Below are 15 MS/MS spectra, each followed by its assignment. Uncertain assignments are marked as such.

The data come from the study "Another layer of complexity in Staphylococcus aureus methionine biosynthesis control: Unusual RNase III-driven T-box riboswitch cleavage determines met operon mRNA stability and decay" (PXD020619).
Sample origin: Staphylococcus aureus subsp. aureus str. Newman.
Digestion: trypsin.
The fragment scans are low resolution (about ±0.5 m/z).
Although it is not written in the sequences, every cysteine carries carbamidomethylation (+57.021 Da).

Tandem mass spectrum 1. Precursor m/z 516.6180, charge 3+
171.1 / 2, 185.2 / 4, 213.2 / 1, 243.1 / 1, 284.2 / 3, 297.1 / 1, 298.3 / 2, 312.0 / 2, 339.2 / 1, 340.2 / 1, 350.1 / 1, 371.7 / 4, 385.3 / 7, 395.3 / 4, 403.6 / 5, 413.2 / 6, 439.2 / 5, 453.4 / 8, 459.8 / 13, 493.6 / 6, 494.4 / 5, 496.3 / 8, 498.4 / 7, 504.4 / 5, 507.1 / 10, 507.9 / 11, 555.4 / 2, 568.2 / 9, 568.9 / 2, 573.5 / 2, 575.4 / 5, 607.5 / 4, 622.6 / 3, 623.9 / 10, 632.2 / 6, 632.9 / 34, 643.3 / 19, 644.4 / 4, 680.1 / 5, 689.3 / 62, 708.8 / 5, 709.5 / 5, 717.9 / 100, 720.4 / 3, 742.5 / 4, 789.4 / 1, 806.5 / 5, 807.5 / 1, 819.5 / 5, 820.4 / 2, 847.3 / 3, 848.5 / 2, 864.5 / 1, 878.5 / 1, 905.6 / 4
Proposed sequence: LGLEK[+8.0142]EQVEESIR[+10.0083] - 99%
Mods: a heavy SILAC label on K5 and a heavy SILAC label on R13 | Calculated mass: 1546.8322 Da | Intensity explained: 68% | Protein match: Pyrroline-5-carboxylate reductase (proC, Q99TZ0) | Residues: 192-204 | Observed mass: 1546.832 Da
Peak identities:
| m/z | ion |
|---|---|
| 185.2 | y1 |
| 298.3 | y2 |
| 385.3 | y3 |
| 643.3 | y5 |
| 742.5 | y6 |
| 371.7 | y6^2+ |
| 568.2 | y9^2+ |
| 632.9 | y10^2+ |
| 689.3 | y11^2+ |
| 717.9 | y12^2+ |
| 171.1 | b2 |
| 284.2 | b3 |
| 413.2 | b4 |
| 806.5 | b7 |
| 905.6 | b8 |
| 453.4 | b8^2+ |
| 496.3 | y4-18 |
| 623.9 | y10-18^2+ |
| 644.4 | y5 M+1 |
| 807.5 | b7 M+1 |

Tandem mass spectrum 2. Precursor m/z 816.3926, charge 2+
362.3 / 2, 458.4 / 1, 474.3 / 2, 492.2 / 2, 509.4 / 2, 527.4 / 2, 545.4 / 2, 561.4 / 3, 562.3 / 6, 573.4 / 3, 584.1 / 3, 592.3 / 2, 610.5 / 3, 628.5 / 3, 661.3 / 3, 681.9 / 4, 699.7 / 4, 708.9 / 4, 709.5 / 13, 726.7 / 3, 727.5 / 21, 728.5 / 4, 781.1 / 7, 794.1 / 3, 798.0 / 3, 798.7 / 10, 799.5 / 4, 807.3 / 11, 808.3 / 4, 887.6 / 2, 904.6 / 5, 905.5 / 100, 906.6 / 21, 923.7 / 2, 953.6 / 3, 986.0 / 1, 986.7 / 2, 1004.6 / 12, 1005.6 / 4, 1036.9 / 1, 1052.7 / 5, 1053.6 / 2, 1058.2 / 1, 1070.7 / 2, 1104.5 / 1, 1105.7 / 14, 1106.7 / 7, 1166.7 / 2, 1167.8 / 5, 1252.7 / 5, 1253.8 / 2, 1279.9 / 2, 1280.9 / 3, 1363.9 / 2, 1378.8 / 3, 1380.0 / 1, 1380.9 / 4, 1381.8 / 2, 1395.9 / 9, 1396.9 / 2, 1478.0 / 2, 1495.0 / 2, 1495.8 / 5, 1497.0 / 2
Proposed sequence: K[+8.0142]DQFTVPFVCGCR[+10.0083] - 99%
Mods: a heavy SILAC label on K1 and a heavy SILAC label on R13 | Calculated mass: 1630.7715 Da | Intensity explained: 70% | Protein match: Pyridoxal 5'-phosphate synthase subunit PdxS (pdxS, A6QEH1) | Residues: 119-131 | Observed mass: 1630.771 Da
Peak identities:
| m/z | ion |
|---|---|
| 562.3 | y4 |
| 661.3 | y5 |
| 905.5 | y7 |
| 1004.6 | y8 |
| 1105.7 | y9 |
| 1252.7 | y10 |
| 1380.9 | y11 |
| 1495.8 | y12 |
| 527.4 | b4 |
| 628.5 | b5 |
| 727.5 | b6 |
| 1070.7 | b9 |
| 887.6 | y7-18 |
| 362.3 | b3-18 |
| 509.4 | b4-18 |
| 610.5 | b5-18 |
| 709.5 | b6-18 |
| 953.6 | b8-18 |
| 1052.7 | b9-18 |
| 807.3 | prec-18^2+ |
| 728.5 | b6 M+1 |
| 906.6 | y7 M+1 |
| 1005.6 | y8 M+1 |
| 1053.6 | b9-18 M+1 |
| 1106.7 | y9 M+1 |
| 1253.8 | y10 M+1 |
| 1381.8 | y11 M+1 |
| 1497.0 | y12 M+1 |

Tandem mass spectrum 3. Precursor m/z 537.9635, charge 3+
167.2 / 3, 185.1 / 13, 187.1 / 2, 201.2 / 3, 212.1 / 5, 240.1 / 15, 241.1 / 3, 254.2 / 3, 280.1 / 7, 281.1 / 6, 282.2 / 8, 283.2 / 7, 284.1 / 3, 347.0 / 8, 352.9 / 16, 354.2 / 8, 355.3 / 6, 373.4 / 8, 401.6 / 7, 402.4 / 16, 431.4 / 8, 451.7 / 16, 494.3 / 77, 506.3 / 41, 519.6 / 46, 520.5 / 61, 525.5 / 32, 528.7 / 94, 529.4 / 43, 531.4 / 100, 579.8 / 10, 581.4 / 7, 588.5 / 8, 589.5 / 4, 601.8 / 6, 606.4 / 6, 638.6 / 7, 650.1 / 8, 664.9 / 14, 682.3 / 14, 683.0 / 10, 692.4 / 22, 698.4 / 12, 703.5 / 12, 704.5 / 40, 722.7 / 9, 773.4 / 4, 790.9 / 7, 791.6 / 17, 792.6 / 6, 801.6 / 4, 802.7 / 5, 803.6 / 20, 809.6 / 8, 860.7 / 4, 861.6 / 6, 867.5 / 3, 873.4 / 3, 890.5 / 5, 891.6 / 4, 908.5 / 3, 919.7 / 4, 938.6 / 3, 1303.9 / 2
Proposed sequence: ESGK[+8.0142]ANDVVGEQVK[+8.0142]K[+8.0142] - 80%
Observed mass: 1610.869 Da
Peak identities:
| m/z | ion |
|---|---|
| 704.5 | y6 |
| 352.9 | y6^2+ |
| 803.6 | y7 |
| 402.4 | y7^2+ |
| 451.7 | y8^2+ |
| 601.8 | y11^2+ |
| 698.4 | y13^2+ |
| 809.6 | b8 |
| 908.5 | b9 |
| 692.4 | b7-18 |
| 890.5 | b9-18 |

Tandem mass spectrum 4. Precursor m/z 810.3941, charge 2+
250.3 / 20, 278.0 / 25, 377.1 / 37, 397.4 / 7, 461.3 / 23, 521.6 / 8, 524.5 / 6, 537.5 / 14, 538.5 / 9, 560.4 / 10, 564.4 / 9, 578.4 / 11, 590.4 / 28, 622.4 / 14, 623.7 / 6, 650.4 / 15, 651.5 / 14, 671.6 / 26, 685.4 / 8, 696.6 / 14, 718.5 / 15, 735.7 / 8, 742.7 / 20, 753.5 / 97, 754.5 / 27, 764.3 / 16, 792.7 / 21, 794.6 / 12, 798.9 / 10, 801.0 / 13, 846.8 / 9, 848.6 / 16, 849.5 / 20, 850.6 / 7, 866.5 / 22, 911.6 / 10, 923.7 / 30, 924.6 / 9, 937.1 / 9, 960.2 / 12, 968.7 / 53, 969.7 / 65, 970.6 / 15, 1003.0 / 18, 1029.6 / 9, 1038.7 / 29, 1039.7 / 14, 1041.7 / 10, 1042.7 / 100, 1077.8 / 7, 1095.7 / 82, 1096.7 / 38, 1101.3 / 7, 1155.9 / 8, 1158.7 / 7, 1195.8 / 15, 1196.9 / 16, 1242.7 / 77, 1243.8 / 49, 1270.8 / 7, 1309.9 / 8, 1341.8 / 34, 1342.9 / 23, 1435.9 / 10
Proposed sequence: YSVDLPNLCIEMR[+10.0083] - 65%
Observed mass: 1618.774 Da
Peak identities:
| m/z | ion |
|---|---|
| 718.5 | y5 |
| 1042.7 | y8 |
| 521.6 | y8^2+ |
| 1270.8 | y10 |
| 685.4 | y11^2+ |
| 1435.9 | b12 |
| 560.4 | b5-18 |
| 1158.7 | b10-17 |
| 578.4 | b5 or y9^2+ |

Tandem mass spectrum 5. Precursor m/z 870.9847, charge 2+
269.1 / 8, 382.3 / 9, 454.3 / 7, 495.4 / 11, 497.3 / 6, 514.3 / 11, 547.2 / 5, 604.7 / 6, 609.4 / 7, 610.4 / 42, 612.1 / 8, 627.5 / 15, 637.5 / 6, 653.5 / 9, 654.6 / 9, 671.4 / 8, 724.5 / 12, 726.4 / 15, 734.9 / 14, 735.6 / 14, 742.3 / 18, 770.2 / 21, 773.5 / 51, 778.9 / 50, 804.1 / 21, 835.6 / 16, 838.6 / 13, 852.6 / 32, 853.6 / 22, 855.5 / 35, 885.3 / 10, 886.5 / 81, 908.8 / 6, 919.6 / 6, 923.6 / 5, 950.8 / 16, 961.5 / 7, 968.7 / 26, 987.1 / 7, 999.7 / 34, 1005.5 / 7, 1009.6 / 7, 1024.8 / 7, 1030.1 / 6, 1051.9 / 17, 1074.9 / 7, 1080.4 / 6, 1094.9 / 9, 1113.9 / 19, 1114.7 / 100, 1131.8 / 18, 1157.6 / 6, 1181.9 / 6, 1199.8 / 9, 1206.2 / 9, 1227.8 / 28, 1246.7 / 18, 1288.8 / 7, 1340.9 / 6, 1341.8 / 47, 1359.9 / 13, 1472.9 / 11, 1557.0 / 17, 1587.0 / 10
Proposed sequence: AISQNLDILYDLINK[+8.0142] - 99%
Mods: a heavy SILAC label on K15 | Calculated mass: 1739.9549 Da | Intensity explained: 67% | Observed mass: 1739.955 Da
Peak identities:
| m/z | ion |
|---|---|
| 269.1 | y2 |
| 495.4 | y4 |
| 773.5 | y6 |
| 886.5 | y7 |
| 999.7 | y8 |
| 1114.7 | y9 |
| 1227.8 | y10 |
| 1341.8 | y11 |
| 671.4 | y11^2+ |
| 735.6 | y12^2+ |
| 1557.0 | y13 |
| 778.9 | y13^2+ |
| 835.6 | y14^2+ |
| 514.3 | b5 |
| 627.5 | b6 |
| 855.5 | b8 |
| 968.7 | b9 |
| 1131.8 | b10 |
| 1246.7 | b11 |
| 1359.9 | b12 |
| 1472.9 | b13 |
| 1587.0 | b14 |
| 770.2 | y13-18^2+ |
| 497.3 | b5-17 |
| 609.4 | b6-18 |
| 724.5 | b7-18 |
| 838.6 | b8-17 |
| 382.3 | y3 or b4-18 |
| 610.4 | y5 or b6-17 |

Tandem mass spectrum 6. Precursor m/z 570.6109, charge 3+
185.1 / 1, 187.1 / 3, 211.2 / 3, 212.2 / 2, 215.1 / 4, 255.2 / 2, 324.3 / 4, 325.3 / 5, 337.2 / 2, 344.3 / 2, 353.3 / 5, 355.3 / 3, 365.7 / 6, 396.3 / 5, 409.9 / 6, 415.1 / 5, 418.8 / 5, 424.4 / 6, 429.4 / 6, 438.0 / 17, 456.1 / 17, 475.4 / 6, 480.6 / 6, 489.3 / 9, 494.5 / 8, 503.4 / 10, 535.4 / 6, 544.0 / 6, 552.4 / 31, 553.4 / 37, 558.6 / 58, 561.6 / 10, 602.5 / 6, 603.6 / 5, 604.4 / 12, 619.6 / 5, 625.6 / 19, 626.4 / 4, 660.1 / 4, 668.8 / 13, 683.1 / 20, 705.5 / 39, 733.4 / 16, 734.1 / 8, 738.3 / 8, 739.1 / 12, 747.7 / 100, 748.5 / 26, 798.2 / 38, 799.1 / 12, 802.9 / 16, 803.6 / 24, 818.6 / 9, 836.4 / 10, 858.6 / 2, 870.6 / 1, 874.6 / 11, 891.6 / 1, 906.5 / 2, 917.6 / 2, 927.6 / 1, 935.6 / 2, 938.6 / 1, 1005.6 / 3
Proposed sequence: LTVFEDNMRN[+0.9840]NIDK - 65% / LTVFEDNMRNN[+0.9840]IDK - 15% / LTVFEDN[+0.9840]MRNNIDK - 10%
Protein match: Adenylosuccinate lyase (purB, Q99SX9) | Residues: 334-347 | Observed mass: 1708.811 Da
Peak identities, assuming the first:
| m/z | ion |
|---|---|
| 489.3 | y4 |
| 604.4 | y5 |
| 891.6 | y7 |
| 1005.6 | y8 |
| 503.4 | y8^2+ |
| 625.6 | y10^2+ |
| 215.1 | b2 |
| 705.5 | b6 |
| 668.8 | b11^2+ |
| 874.6 | y7-17 |
| 187.1 | a2 |

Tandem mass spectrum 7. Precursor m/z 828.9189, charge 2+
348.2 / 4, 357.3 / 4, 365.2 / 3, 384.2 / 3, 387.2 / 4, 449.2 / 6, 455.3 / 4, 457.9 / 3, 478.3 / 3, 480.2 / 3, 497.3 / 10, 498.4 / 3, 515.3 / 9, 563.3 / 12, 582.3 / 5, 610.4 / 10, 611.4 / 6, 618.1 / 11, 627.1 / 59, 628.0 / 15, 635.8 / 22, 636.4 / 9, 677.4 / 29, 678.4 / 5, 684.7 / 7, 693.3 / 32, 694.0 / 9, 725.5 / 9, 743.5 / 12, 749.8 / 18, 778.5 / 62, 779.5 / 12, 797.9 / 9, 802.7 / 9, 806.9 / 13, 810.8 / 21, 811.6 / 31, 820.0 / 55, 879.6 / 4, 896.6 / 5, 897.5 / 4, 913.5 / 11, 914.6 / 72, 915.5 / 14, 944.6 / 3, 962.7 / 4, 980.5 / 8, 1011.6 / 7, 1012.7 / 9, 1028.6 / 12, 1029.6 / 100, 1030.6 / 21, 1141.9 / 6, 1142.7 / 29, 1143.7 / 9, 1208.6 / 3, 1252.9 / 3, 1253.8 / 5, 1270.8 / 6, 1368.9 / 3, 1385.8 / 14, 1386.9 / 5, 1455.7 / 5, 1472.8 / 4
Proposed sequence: GTIDQIDK[+8.0142]TNNTYR[+10.0083] - 99%
Mods: a heavy SILAC label on K8 and a heavy SILAC label on R14 | Calculated mass: 1655.8234 Da | Intensity explained: 77% | Protein match: Clumping factor A (clfA, Q53653) | Residues: 382-395 | Observed mass: 1655.823 Da
Peak identities:
| m/z | ion |
|---|---|
| 348.2 | y2 |
| 563.3 | y4 |
| 677.4 | y5 |
| 778.5 | y6 |
| 914.6 | y7 |
| 457.9 | y7^2+ |
| 1029.6 | y8 |
| 1142.7 | y9 |
| 1270.8 | y10 |
| 635.8 | y10^2+ |
| 1385.8 | y11 |
| 693.3 | y11^2+ |
| 749.8 | y12^2+ |
| 387.2 | b4 |
| 515.3 | b5 |
| 743.5 | b7 |
| 879.6 | b8 |
| 980.5 | b9 |
| 1208.6 | b11 |
| 1472.8 | b13 |
| 896.6 | y7-18 |
| 1011.6 | y8-18 |
| 1012.7 | y8-17 |
| 1252.9 | y10-18 |
| 1253.8 | y10-17 |
| 627.1 | y10-18^2+ |
| 1368.9 | y11-17 |
| 497.3 | b5-18 |
| 610.4 | b6-18 |
| 725.5 | b7-18 |
| 962.7 | b9-18 |
| 1455.7 | b13-17 |
| 820.0 | prec-18^2+ |
| 678.4 | y5 M+1 |
| 779.5 | y6 M+1 |
| 915.5 | y7 M+1 |
| 1030.6 | y8 M+1 |
| 1143.7 | y9 M+1 |
| 1386.9 | y11 M+1 |

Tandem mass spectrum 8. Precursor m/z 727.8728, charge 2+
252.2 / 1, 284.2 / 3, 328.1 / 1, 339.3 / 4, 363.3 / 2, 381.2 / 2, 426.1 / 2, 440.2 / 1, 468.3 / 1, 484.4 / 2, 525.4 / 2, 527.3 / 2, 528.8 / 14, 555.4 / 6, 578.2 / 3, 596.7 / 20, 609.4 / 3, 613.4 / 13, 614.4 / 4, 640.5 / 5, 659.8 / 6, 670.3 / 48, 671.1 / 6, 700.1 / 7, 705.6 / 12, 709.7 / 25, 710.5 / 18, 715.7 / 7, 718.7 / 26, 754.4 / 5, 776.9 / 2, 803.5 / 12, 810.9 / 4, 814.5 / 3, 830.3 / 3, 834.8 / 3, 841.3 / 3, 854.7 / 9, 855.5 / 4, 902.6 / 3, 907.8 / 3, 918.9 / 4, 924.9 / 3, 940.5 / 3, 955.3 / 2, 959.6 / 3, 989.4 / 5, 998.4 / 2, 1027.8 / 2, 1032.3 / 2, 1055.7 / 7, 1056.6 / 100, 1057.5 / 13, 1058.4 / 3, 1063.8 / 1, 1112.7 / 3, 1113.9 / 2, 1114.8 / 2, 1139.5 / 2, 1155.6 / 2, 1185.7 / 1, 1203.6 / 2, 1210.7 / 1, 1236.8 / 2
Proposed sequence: DFK[+8.0142]PGVFEENVR[+10.0083] - 99%
Mods: a heavy SILAC label on K3 and a heavy SILAC label on R12 | Calculated mass: 1453.7320 Da | Intensity explained: 50% | Protein match: Aldo/keto reductase family protein (NWMN_0572, A0A0H3KB88) | Residues: 231-242 | Observed mass: 1453.731 Da
Peak identities:
| m/z | ion |
|---|---|
| 284.2 | y2 |
| 527.3 | y4 |
| 803.5 | y6 |
| 902.6 | y7 |
| 959.6 | y8 |
| 1056.6 | y9 |
| 528.8 | y9^2+ |
| 596.7 | y10^2+ |
| 670.3 | y11^2+ |
| 525.4 | a5 |
| 718.7 | prec-18^2+ |

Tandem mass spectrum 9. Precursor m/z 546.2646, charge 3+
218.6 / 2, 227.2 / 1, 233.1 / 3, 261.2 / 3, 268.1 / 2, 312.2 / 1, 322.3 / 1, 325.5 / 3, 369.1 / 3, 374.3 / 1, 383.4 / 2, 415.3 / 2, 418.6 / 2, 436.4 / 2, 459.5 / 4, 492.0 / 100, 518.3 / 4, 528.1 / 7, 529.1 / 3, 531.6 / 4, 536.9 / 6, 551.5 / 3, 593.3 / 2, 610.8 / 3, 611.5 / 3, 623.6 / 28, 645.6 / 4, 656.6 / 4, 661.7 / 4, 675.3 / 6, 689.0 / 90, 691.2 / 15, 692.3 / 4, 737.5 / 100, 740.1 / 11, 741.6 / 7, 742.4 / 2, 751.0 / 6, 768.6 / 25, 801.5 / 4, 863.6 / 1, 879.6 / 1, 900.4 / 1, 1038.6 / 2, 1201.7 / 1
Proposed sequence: YPMFDFVSVDR[+10.0083]DK[+8.0142] - 99%
Mods: a heavy SILAC label on R11 and a heavy SILAC label on K13 | Calculated mass: 1635.7722 Da | Intensity explained: 69% | Protein match: Thioredoxin homolog (NWMN_1637, A0A0H3K931) | Residues: 44-56 | Observed mass: 1635.772 Da
Peak identities:
| m/z | ion |
|---|---|
| 551.5 | y4 |
| 623.6 | y10^2+ |
| 689.0 | y11^2+ |
| 261.2 | b2 |
| 801.5 | b6 |
| 900.4 | b7 |
| 233.1 | a2 |
| 492.0 | y12^3+ or y8^2+ |
| 737.5 | y6 or y12^2+ |

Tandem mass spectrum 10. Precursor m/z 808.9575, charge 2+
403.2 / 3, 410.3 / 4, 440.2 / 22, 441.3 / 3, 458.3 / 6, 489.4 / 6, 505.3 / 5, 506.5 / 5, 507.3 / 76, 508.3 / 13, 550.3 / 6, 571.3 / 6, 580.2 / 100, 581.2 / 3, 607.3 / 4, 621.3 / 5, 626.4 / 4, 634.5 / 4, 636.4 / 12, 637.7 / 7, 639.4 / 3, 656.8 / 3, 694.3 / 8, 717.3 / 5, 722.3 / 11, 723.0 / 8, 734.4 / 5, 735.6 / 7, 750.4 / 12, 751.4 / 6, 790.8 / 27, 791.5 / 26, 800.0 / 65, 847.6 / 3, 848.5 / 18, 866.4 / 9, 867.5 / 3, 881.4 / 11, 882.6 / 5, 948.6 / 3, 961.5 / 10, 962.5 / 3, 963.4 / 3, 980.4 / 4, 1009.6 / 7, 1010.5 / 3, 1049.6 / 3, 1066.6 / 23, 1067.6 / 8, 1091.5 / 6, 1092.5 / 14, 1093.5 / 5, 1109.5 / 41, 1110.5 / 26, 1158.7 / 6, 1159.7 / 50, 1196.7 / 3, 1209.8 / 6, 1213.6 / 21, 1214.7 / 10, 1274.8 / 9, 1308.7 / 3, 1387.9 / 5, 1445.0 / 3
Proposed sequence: QTIDPTLTLEDVK[+8.0142]K[+8.0142] - 98%
Mods: a heavy SILAC label on K13 and a heavy SILAC label on K14 | Calculated mass: 1615.9004 Da | Intensity explained: 38% | Protein match: RNA polymerase sigma factor SigA (sigA, P0A0I8) | Residues: 11-24 | Observed mass: 1615.900 Da
Peak identities:
| m/z | ion |
|---|---|
| 505.3 | y4 |
| 634.5 | y5 |
| 848.5 | y7 |
| 961.5 | y8 |
| 1159.7 | y10 |
| 580.2 | y10^2+ |
| 1274.8 | y11 |
| 1387.9 | y12 |
| 458.3 | b4 |
| 440.2 | b4-18 |
| 639.4 | b6-17 |
| 1209.8 | b11-18 |
| 1308.7 | b12-18 |
| 800.0 | prec-18^2+ |
| 962.5 | y8 M+1 |

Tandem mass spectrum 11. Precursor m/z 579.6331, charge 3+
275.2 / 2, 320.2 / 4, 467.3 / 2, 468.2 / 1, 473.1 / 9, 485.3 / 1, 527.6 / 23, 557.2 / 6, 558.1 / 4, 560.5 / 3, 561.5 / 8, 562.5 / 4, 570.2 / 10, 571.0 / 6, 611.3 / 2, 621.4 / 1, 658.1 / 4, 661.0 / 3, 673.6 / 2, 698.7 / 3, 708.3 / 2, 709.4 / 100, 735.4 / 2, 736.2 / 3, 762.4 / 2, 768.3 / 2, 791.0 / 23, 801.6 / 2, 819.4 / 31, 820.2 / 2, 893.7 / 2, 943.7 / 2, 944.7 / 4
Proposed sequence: VGYPVAMENGAEEVK[+8.0142]K[+8.0142] - 90%
Mods: a heavy SILAC label on K15 and a heavy SILAC label on K16 | Calculated mass: 1735.8786 Da | Intensity explained: 75% | Protein match: Hydrolase, haloacid dehalogenase-like protein (NWMN_0521, A0A0H3KEM4) | Residues: 247-262 | Observed mass: 1735.877 Da
Peak identities:
| m/z | ion |
|---|---|
| 611.3 | y11^2+ |
| 661.0 | y12^2+ |
| 709.4 | y13^2+ |
| 791.0 | y14^2+ |
| 527.6 | y14^3+ |
| 819.4 | y15^2+ |
| 320.2 | b3 |
| 570.2 | b6-17 |
| 473.1 | b9-17^2+ or y13^3+ |

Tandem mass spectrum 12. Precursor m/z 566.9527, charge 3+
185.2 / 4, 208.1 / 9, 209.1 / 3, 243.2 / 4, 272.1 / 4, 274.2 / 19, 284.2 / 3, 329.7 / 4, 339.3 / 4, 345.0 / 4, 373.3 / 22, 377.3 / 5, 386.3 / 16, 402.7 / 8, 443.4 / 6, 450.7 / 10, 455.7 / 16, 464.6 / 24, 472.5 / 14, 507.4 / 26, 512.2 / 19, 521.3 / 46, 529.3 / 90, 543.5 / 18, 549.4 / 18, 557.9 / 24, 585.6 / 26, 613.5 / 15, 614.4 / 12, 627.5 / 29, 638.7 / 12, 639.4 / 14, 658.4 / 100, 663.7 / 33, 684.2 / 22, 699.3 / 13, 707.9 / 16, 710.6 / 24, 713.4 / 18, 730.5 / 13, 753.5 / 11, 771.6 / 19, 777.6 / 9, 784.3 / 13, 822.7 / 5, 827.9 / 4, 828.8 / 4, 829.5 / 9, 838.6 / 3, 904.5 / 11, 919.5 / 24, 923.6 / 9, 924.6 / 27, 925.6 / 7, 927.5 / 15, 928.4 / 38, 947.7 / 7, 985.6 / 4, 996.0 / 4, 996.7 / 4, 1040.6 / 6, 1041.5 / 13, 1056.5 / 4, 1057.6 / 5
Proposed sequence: GQFHEN[+0.9840]DVIEGVVVR - 90%
Mods: deamidation on N6 | Calculated mass: 1697.8373 Da | Intensity explained: 53% | Protein match: Small ribosomal subunit protein bS1 (rpsA, Q99U14) | Residues: 274-288 | Observed mass: 1697.836 Da
Peak identities:
| m/z | ion |
|---|---|
| 274.2 | y2 |
| 373.3 | y3 |
| 472.5 | y4 |
| 529.3 | y5 |
| 658.4 | y6 |
| 329.7 | y6^2+ |
| 771.6 | y7 |
| 386.3 | y7^2+ |
| 985.6 | y9 |
| 684.2 | y12^2+ |
| 829.5 | b7 |
| 928.4 | b8 |
| 464.6 | b8^2+ |
| 1041.5 | b9 |
| 521.3 | b9^2+ |
| 585.6 | b10^2+ |
| 663.7 | b12^2+ |
| 713.4 | b13^2+ |
| 377.3 | y7-18^2+ |
| 455.7 | b8-18^2+ |

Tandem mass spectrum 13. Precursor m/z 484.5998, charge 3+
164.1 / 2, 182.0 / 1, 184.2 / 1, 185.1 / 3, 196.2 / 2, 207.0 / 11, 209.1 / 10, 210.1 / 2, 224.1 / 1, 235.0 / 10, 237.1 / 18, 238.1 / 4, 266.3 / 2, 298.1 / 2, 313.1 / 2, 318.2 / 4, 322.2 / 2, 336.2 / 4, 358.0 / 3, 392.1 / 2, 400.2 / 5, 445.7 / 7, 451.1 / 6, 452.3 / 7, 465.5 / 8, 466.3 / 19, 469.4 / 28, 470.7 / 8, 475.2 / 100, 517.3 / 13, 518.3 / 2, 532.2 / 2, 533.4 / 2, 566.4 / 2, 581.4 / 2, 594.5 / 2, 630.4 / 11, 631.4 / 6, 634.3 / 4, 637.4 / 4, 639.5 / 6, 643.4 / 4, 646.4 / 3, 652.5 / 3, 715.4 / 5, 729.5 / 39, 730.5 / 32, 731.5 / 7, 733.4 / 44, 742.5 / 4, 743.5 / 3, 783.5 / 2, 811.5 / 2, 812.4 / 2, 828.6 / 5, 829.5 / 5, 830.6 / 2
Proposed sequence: no reliable match
Observed mass: 1450.778 Da

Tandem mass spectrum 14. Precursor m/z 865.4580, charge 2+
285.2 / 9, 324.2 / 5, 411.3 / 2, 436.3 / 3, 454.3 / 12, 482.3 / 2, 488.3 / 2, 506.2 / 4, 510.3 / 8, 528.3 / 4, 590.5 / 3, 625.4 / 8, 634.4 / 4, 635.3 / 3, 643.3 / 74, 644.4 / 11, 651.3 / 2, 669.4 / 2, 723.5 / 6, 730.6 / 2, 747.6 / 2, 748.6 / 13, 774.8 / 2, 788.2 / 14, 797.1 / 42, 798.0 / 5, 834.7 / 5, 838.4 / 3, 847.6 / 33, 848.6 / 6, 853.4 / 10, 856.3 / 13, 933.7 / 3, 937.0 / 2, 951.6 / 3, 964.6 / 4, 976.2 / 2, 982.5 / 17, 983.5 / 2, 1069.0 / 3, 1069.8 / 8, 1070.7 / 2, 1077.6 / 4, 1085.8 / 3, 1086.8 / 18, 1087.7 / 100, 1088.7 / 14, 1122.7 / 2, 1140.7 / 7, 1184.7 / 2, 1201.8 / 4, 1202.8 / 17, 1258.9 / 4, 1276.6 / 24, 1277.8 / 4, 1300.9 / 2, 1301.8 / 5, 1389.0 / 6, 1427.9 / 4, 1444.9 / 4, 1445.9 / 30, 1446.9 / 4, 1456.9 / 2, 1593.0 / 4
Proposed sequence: HFGSVDPIEGTK[+8.0142]PTTK[+8.0142] - 99%
Mods: a heavy SILAC label on K12 and a heavy SILAC label on K16 | Calculated mass: 1728.9017 Da | Intensity explained: 76% | Protein match: GTP cyclohydrolase FolE2 (folE2, A6QEL9) | Residues: 15-30 | Observed mass: 1728.901 Da
Peak identities:
| m/z | ion |
|---|---|
| 454.3 | y4 |
| 590.5 | y5 |
| 748.6 | y7 |
| 1087.7 | y10 |
| 1202.8 | y11 |
| 1301.8 | y12 |
| 1389.0 | y13 |
| 1445.9 | y14 |
| 723.5 | y14^2+ |
| 1593.0 | y15 |
| 797.1 | y15^2+ |
| 285.2 | b2 |
| 528.3 | b5 |
| 643.3 | b6 |
| 853.4 | b8 |
| 982.5 | b9 |
| 1140.7 | b11 |
| 1276.6 | b12 |
| 436.3 | y4-18 |
| 730.6 | y7-18 |
| 1069.8 | y10-18 |
| 1184.7 | y11-18 |
| 1427.9 | y14-18 |
| 324.2 | b3-18 |
| 411.3 | b4-18 |
| 510.3 | b5-18 |
| 625.4 | b6-18 |
| 964.6 | b9-18 |
| 1122.7 | b11-18 |
| 1456.9 | b14-18 |
| 856.3 | prec-18^2+ |
| 644.4 | b6 M+1 |
| 983.5 | b9 M+1 |
| 1088.7 | y10 M+1 |
| 1277.8 | b12 M+1 |

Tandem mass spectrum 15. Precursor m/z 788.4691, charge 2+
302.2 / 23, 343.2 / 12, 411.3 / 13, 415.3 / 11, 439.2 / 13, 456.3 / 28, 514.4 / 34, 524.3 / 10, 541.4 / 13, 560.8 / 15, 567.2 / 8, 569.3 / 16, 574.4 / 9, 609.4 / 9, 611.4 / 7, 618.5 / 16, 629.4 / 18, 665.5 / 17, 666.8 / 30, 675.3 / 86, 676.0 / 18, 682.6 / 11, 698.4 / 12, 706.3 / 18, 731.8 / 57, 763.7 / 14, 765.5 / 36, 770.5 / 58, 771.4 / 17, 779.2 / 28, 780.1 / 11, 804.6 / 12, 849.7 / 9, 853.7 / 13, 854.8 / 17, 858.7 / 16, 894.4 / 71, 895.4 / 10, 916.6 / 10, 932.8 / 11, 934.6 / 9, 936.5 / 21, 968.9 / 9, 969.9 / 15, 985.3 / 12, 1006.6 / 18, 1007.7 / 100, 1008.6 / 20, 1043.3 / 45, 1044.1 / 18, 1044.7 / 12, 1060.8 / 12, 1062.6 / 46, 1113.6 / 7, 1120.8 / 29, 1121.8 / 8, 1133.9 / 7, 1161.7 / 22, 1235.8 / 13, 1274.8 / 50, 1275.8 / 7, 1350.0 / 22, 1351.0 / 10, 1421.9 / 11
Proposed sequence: ILNDILEK[+8.0142]DVIFK[+8.0142] - 99%
Mods: a heavy SILAC label on K8 and a heavy SILAC label on K13 | Calculated mass: 1574.9254 Da | Intensity explained: 57% | Protein match: Aerobactin biosynthesis IucA/IucC family protein (NWMN_2082, A0A0H3K9S8) | Residues: 367-379 | Observed mass: 1574.924 Da
Peak identities:
| m/z | ion |
|---|---|
| 302.2 | y2 |
| 415.3 | y3 |
| 514.4 | y4 |
| 629.4 | y5 |
| 765.5 | y6 |
| 894.4 | y7 |
| 1007.7 | y8 |
| 1120.8 | y9 |
| 1235.8 | y10 |
| 618.5 | y10^2+ |
| 675.3 | y11^2+ |
| 731.8 | y12^2+ |
| 456.3 | b4 |
| 569.3 | b5 |
| 1062.6 | b9 |
| 1161.7 | b10 |
| 1274.8 | b11 |
| 1421.9 | b12 |
| 611.4 | y5-18 |
| 439.2 | b4-17 |
| 665.5 | b6-17 |
| 541.4 | a5 |
| 1133.9 | a10 |
| 895.4 | y7 M+1 |
| 1008.6 | y8 M+1 |
| 1121.8 | y9 M+1 |
| 1275.8 | b11 M+1 |